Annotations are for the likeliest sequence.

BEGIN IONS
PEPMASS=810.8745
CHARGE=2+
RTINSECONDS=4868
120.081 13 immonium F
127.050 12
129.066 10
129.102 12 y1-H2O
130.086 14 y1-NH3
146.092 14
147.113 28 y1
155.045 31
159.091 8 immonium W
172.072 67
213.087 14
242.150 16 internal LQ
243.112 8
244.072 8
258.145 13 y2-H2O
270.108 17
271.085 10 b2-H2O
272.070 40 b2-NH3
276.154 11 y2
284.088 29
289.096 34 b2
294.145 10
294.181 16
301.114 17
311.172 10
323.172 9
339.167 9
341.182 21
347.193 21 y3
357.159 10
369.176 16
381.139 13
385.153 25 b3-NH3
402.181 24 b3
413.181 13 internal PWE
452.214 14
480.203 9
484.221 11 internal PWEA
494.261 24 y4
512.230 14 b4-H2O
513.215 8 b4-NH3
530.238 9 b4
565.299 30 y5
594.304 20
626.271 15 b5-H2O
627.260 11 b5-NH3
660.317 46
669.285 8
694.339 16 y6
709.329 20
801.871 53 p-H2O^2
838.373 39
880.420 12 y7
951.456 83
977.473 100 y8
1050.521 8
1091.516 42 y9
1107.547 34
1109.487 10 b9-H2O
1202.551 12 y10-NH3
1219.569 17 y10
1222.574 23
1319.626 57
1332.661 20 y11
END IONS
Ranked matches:
* QC[+57.0215]LQNPWEAFAEK | 99%
Elemental formula: C72H105N19O22S
Calculated mass: 1619.7402 Da
Error: -3.6 ppm
Share of listed intensity explained: 49%
Cleavages seen: 11 of 12
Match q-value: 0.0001
Observed mass: 1619.734 Da
Order taken from the database: Q1-C2
Likely co-fragmented peptide: GNEPDGVLEDNWFK (2+, m/z 810.37): b2 172.072, y2 294.181, b3 301.114, y4 594.304, b7 669.285, y5 709.329, y6 838.373, y7 951.456, y8 1050.521, y9 1107.547, y10 1222.574, y11 1319.626

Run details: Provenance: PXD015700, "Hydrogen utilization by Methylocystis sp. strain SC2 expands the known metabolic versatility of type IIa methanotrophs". Sampled organism(s): Methylocystis hydrogenophila. The sample: strain: SC2; material: cells. The digestion used trypsin. Source instrument: Q Exactive.